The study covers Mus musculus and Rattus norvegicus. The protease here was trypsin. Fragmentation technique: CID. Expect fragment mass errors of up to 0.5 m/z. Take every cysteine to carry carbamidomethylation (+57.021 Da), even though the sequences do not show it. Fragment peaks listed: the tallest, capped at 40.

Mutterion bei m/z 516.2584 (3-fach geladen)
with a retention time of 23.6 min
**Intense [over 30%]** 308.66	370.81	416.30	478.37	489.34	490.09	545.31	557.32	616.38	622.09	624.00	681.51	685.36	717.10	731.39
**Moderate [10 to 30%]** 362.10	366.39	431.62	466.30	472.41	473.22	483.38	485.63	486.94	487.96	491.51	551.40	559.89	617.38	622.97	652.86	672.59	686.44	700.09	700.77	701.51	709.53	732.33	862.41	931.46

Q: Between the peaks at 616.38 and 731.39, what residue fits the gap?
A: The two peaks differ by 115.01; this matches aspartate (D), residue mass 115.03.

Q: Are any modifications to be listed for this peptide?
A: Modifications to report: none.

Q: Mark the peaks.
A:
y(3) +LRK	416.30
y(4) +E	545.31
y(5) +A	616.38
y(5)++	308.66
y(6) +D	731.39
y(6)++	366.39
y(7) +M	862.41
y(7)++	431.62
y(9)++ +QQ	559.89
y(10)++ +K	624.00
y(11)++ +D	681.51
y(12)++ +A	717.10
y(12)+++	478.37
b(6)	557.32
b(7) +Q	685.36
b(9) +MD	931.46
b(9)++	466.30
b(13)++	700.77
y(8)-H2O++	486.94
y(5) isotope	617.38
b(7) isotope	686.44
y(6) isotope	732.33

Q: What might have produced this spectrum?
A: GGADKQQMDAELRK (0.99)

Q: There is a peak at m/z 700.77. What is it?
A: m/z 700.77 is b(13)++: the first 13 residues (GGADKQQMDAELR), charge 2+.

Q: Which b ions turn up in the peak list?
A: b6, b7, b9 and b13.

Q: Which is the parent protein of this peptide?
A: Voltage-dependent P/Q-type calcium channel subunit alpha-1A (Cacna1a, P97445, Mus musculus), residues 1863 to 1876; it is shared, with other genes numbering 2.

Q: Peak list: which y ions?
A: y3, y4, y5, y6, y7, y9, y10, y11 and y12.